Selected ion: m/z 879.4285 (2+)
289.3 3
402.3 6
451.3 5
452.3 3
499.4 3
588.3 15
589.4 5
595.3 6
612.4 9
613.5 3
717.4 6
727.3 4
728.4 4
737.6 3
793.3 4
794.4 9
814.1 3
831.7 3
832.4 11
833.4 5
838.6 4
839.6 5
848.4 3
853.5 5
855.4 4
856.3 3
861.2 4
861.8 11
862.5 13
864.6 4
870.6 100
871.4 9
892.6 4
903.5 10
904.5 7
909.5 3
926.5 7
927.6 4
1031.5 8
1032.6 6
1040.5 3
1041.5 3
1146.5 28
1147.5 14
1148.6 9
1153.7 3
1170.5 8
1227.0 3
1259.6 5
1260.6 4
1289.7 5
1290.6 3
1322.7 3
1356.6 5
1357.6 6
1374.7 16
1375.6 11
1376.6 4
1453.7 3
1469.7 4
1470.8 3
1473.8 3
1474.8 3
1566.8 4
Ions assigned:
289.3 y2
402.3 y3
499.4 b5
588.3 y4
589.4 y4 13C
595.3 b6-NH3
612.4 b6
613.5 b6 13C
717.4 y5
727.3 b7
832.4 y6
833.4 y6 13C
855.4 b8
870.6 prec-H2O^2
903.5 y7
904.5 y7 13C
909.5 b9-NH3
926.5 b9
927.6 b9 13C
1031.5 y8
1032.6 y8 13C
1041.5 b10
1146.5 y9
1147.5 y9 13C
1153.7 b11-NH3
1170.5 b11
1259.6 y10
1260.6 y10 13C
1357.6 y11-NH3
1374.7 y11
1375.6 y11 13C
1469.7 b13
1470.8 b13 13C
1473.8 y12
1474.8 y12 13C
1566.8 b14-NH3
Peptide candidates:
#1 GNIVDIDQADEWLNR (99%)
Modifications: none
Chemical formula: C75H116N22O27
Intensity explained: 72%
Residues the ladder does not order: G1-I3, N14-R15

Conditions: The study's record names Bathymodiolus thermophilus and Bathymodiolus azoricus. Sample details: material: gill tissue. Protease used: trypsin. Low-resolution MS/MS; allow 0.5 m/z on fragment masses.